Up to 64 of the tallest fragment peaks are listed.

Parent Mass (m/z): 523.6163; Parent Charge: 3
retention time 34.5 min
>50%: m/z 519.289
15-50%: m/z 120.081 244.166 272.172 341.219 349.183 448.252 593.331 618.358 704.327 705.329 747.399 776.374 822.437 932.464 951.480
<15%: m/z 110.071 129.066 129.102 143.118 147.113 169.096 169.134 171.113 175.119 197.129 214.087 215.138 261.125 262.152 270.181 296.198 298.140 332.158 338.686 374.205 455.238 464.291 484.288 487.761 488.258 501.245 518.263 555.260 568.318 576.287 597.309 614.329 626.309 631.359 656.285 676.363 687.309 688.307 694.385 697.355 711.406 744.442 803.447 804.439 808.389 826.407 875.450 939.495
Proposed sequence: VPVPAETQEVAVSSR
ID confidence: near certain, 98%
PTMs: none; Theoretical neutral mass: 1567.8206 Da; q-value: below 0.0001; Organism: Mus musculus
Peaks accounted for: 175.119 is y_1, 262.152 is y_2, 349.183 is y_3, 448.252 is y_4, 519.289 is y_5, 618.358 is y_6, 747.399 is y_7, 374.205 is y_7^2, 197.129 is b_2, 296.198 is b_3, 464.291 is b_5, 593.331 is b_6, 822.437 is b_8, 951.480 is b_9, 332.158 is y_3-NH3, 676.363 is b_7-H2O, 169.134 is a_2, 143.118 is internal VA-CO, 169.096 is internal PA, 171.113 is internal VA, 270.181 is internal VAV, 298.140 is internal PAE, 656.285 is internal PAETQE

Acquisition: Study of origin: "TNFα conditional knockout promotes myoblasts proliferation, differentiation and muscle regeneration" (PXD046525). Sample from Mus musculus. Sample details: material: primary myoblasts; genotype: floxed control (Tnf flox); time: 2 days differentiation; extract: nuclear protein fraction. Proteolytic enzyme: trypsin. The peptide ions were fragmented by HCD; the mass spectrometer was Orbitrap Exploris 480.